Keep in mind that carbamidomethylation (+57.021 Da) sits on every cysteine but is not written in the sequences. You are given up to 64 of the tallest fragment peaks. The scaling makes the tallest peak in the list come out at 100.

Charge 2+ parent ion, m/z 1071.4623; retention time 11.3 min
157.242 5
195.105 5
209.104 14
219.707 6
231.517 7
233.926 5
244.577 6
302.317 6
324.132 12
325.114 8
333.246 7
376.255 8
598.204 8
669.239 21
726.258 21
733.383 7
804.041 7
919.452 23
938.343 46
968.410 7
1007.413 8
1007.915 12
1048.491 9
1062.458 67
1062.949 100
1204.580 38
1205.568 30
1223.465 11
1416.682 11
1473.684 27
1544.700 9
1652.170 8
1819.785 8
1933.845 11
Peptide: HADNCAGPDGVEGENGGETKK
How sure: 0.99
Modified residues: only the fixed ones; Formula: C84H132N28O36S; Calculated monoisotopic mass: 2140.9080 Da; Protein: Transcriptional repressor CTCF (CTCF, P49711); Observed mass: 2140.910 Da; Order taken from the database: H1-A2, N4-C5, P8-D9, G10-V11, G13-E14, N15-E18, T19-K21
Matched peaks:
  209.104 b2
  324.132 b3
  376.255 y3
  598.204 b5
  669.239 b6
  726.258 b7
  733.383 y7
  919.452 y9
  938.343 b9
  1048.491 y10
  1062.458 prec-18^2
  1062.949 prec-17^2
  1204.580 y12
  1223.465 b12
  1416.682 y14
  1473.684 y15
  1544.700 y16
  1933.845 y19

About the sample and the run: Sample origin: Homo sapiens. Sample conditions: strain: U2OS; treatment: hydroxyurea; time: 2 h; extract: His10-SUMO-2 conjugate purification (denaturing). The peptides come from proteins digested with trypsin. Which fragmentation method? HCD.